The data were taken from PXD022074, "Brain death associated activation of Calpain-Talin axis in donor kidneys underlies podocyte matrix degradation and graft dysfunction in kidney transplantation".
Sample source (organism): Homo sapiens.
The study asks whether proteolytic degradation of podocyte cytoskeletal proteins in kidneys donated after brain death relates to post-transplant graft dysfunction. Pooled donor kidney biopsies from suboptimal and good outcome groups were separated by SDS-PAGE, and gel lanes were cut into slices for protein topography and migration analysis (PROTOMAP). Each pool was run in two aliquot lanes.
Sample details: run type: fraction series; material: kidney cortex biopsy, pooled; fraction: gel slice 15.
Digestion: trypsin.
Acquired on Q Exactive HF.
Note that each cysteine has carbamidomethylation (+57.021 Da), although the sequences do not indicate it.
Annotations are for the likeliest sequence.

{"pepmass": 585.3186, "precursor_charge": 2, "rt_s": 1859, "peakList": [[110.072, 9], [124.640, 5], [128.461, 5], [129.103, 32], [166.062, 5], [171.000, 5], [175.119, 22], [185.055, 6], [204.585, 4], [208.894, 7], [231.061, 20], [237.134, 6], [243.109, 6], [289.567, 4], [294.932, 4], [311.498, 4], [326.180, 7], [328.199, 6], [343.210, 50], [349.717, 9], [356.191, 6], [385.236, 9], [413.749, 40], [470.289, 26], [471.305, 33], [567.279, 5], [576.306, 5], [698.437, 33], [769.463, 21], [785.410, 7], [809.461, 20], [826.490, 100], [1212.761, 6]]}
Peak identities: {"y1+": 175.12, "y3+": 343.21, "y4+": 471.31, "y6+": 698.44, "y6++": 349.72, "y7+": 769.46, "y7++": 385.24, "y8+": 826.49, "y8++": 413.75, "y9++": 470.29, "b2+": 231.06, "y3-NH3+": 326.18, "y8-NH3+": 809.46, "p-H2O++": 576.31, "internal GAN": 243.11, "internal IGAN": 356.19}
Assignment: DDIGANLKPAR
How sure: confident
Error: +2.2 ppm; Explained intensity: 77%; Backbone bonds with an ion: 7 of 10; Specificity: one end was not made by the enzyme; Residues whose order the peaks leave open: N6-L7, P9-A10